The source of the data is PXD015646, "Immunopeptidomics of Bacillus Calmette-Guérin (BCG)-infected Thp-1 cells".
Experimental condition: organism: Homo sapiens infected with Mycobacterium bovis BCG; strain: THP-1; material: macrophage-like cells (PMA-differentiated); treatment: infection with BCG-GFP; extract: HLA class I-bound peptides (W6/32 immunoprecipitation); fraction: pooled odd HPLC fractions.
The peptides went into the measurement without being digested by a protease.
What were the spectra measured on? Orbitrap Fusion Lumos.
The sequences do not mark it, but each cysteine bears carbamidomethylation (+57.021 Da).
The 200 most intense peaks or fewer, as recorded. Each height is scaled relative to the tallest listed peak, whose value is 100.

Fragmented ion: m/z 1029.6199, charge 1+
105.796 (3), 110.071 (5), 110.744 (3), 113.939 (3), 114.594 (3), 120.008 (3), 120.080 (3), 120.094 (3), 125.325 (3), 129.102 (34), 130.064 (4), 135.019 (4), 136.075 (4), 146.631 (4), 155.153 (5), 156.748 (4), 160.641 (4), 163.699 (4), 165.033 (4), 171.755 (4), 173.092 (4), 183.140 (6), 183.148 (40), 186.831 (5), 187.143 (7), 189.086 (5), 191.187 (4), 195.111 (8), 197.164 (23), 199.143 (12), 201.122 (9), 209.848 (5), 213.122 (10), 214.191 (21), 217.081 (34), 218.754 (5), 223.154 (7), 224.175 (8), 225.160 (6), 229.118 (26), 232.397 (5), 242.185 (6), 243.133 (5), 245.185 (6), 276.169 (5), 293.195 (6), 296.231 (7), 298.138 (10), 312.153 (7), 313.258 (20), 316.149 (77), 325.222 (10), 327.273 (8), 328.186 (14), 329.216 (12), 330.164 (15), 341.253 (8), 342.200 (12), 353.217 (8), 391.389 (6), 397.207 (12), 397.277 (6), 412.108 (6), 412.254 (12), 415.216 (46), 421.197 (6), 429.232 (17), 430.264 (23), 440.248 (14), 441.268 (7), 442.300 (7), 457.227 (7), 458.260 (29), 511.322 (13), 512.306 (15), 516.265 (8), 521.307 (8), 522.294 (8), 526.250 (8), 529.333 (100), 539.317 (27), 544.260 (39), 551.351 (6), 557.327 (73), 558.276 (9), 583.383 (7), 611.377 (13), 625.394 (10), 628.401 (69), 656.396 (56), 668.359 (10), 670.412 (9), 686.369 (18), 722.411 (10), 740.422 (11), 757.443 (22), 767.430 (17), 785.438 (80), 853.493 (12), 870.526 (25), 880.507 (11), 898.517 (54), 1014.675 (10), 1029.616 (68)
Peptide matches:
  KISEVVELL | 99%
PTMs: none
Molecular formula: C47H84N10O15
Precursor mass error: +0.8 ppm
Bonds covered: 7 of 8
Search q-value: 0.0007
Protein match: DNA mismatch repair protein Msh6 (MSH6, P52701)
Location: 804-812
Neutral mass: 1028.613 Da
Marked peaks:
a2 214.191
b2 242.185
y2 245.185
int SEV-H2O 298.138
int ISE-H2O 312.153
int SEV 316.149
int EVV 328.186
b3 329.216
int ISE 330.164
int VEL 342.200
int SEVV 415.216
int ISEV 429.232
a4 430.264
b4-H2O 440.248
int VVEL 441.268
int EVVE 457.227
b4 458.260
a5 529.333
b5-H2O 539.317
b5 557.327
a6 628.401
b6 656.396
a7 757.443
b7-H2O 767.430
b7 785.438
a8 870.526
b8-H2O 880.507
b8 898.517
p 1029.616